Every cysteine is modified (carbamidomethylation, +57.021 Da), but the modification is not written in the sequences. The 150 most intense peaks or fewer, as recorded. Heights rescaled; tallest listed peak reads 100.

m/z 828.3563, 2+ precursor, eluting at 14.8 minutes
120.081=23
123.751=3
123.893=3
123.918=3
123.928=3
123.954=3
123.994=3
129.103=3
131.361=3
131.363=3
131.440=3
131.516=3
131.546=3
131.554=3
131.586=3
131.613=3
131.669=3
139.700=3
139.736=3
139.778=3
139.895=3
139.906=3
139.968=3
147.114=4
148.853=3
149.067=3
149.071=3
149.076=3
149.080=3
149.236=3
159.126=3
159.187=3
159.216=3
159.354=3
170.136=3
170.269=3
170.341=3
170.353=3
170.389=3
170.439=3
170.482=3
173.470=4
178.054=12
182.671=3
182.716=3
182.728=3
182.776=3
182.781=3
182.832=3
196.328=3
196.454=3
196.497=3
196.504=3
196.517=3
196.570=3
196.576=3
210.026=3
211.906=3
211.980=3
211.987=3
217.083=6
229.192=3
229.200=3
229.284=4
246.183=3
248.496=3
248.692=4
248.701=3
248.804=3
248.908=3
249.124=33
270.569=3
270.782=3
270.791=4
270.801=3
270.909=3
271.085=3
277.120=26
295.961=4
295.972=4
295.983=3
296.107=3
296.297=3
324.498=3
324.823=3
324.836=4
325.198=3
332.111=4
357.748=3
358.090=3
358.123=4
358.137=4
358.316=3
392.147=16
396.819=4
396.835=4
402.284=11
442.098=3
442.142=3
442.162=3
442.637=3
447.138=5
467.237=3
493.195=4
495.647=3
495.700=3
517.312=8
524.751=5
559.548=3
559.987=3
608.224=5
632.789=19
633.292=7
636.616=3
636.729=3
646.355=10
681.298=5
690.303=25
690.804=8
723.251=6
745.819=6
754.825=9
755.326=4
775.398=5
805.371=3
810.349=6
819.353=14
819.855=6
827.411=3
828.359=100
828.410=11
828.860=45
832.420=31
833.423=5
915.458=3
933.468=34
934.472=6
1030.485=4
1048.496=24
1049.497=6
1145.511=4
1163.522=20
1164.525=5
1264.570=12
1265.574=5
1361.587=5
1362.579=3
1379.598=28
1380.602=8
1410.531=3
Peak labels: y1 = 147.114; y2 = 246.183; y3 = 402.284; y4 = 517.312; y5 = 646.355; y6 = 775.398; y7 = 832.420; y8 = 933.468; y8^2+ = 467.237; y9 = 1048.496; y9^2+ = 524.751; y10 = 1163.522; y11 = 1264.570; y11^2+ = 632.789; y12 = 1379.598; y12^2+ = 690.303; y13^2+ = 754.825; b2 = 277.120; b3 = 392.147; b4 = 493.195; b5 = 608.224; b6 = 723.251; b12 = 1410.531; y1-H2O = 129.103; y8-H2O = 915.458; y9-H2O = 1030.485; y10-H2O = 1145.511; y12-H2O = 1361.587; y12-H2O^2+ = 681.298; y13-H2O^2+ = 745.819; a2 = 249.124; parent-H2O^2+ = 819.353; parent^2+ = 828.359; internal DT = 217.083; internal DTD = 332.111; internal DTDD = 447.138; imm F = 120.081; y11^2+ isotope = 633.292; y12^2+ isotope = 690.804; y13^2+ isotope = 755.326; parent-H2O^2+ isotope = 819.855; parent^2+ isotope = 828.860; y7 isotope = 833.423; y8 isotope = 934.472; y9 isotope = 1049.497; y10 isotope = 1164.525; y11 isotope = 1265.574; y12-H2O isotope = 1362.579; y12 isotope = 1380.602
Rank 1: FEDTDDTGEEDRVK - near certain, 99%
Monoisotopic mass: 1654.6958 Da
Taxon: Kuenenia stuttgartiensis

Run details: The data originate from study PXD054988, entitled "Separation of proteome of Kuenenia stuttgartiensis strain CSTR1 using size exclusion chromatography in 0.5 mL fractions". The sample derives from Candidatus Kuenenia stuttgartensis. Sample details: run type: fraction series; strain: CSTR1; material: cell extract; extract: size exclusion fraction F17 (0.5 mL); fraction: F17. Digested with trypsin. Instrument: Orbitrap Fusion (fragmentation by HCD).